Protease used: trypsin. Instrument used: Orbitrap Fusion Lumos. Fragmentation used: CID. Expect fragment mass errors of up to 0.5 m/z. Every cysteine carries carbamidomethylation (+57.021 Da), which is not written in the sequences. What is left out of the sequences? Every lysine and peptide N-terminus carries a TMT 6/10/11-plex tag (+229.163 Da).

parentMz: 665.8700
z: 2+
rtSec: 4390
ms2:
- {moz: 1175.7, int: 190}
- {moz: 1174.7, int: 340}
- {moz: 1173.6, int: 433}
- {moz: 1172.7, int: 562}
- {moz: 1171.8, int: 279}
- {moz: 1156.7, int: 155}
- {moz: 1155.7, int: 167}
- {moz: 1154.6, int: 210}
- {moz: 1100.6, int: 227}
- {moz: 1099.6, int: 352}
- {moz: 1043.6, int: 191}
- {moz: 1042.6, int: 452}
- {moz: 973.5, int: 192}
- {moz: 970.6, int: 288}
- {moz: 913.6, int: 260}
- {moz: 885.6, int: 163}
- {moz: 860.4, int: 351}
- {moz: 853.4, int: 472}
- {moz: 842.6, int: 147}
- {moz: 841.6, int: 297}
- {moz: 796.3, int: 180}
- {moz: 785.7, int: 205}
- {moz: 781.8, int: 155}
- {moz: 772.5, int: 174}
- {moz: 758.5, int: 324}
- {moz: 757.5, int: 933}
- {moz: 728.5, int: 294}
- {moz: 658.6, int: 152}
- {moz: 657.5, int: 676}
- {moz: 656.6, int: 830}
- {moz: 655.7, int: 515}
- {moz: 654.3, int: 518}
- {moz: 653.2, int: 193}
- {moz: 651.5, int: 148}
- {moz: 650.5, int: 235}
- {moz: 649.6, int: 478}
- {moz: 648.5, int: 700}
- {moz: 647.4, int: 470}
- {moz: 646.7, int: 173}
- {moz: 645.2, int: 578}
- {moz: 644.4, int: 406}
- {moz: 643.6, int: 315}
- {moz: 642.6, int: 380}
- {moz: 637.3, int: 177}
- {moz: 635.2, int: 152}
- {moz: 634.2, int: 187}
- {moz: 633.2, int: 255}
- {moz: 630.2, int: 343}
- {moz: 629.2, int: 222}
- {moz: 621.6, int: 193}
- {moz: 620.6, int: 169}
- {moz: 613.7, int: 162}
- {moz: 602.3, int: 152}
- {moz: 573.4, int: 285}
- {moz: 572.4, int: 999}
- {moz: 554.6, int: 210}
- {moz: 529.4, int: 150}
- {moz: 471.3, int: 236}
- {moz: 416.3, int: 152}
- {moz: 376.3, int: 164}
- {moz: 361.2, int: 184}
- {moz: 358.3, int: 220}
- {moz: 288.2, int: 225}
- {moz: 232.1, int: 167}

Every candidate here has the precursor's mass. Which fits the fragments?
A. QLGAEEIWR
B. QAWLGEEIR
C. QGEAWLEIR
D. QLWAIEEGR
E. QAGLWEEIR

The answer is D, QLWAIEEGR. A count of matched b and y ions gives 8 for A, 7 for B, 5 for C, 12 for D and 6 for E.

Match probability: 99%
Identified fragments: 232.1: y2; 358.3: b1; 361.2: y3; 471.3: b2; 656.6: parent-H2O(2+); 728.5: b4; 841.6: b5; 842.6: b5 isotope; 860.4: y7; 970.6: b6; 973.5: y8; 1099.6: b7; 1100.6: b7 isotope